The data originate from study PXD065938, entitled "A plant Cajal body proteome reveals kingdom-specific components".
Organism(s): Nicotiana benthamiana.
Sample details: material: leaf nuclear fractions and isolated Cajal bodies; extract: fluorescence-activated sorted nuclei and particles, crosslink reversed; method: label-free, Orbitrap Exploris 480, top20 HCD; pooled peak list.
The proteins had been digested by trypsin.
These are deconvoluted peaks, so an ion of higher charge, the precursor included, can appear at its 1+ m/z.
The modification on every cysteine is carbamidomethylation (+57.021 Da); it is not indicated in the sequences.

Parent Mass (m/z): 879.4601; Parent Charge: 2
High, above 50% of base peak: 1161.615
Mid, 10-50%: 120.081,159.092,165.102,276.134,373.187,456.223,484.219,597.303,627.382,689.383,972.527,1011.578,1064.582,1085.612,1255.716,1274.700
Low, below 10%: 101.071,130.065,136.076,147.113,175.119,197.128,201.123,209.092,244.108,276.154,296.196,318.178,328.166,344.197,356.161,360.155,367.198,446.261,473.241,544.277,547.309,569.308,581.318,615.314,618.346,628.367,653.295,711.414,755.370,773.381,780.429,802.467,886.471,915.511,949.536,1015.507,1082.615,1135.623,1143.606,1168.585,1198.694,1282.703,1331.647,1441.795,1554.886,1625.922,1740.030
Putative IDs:
1. [-17.0265]-QPFQLPDFIAATGIEK: almost certain, 99%
Mods: cyclisation to pyroglutamate on the N-terminus; Monoisotopic mass: 1756.9036 Da; Bonds covered: 12 of 15; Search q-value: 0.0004; Order not shown by the fragments: Q1-P2, P6-D7, G13-I14
Interpreted peaks:
147.113,y1
276.154,y2
446.261,y4
547.309,y5
618.346,y6
689.383,y7
802.467,y8
949.536,y9
1161.615,y11
1274.700,y12
209.092,b2
356.161,b3
484.219,b4
597.303,b5
1143.606,y11-H2O
328.166,a3
456.223,a4
569.308,a5
276.134,int FQ
360.155,int PDF
373.187,int PFQ
473.241,int LPDF
544.277,int PDFIA
615.314,int PDFIAA
101.071,imm Q
120.081,imm F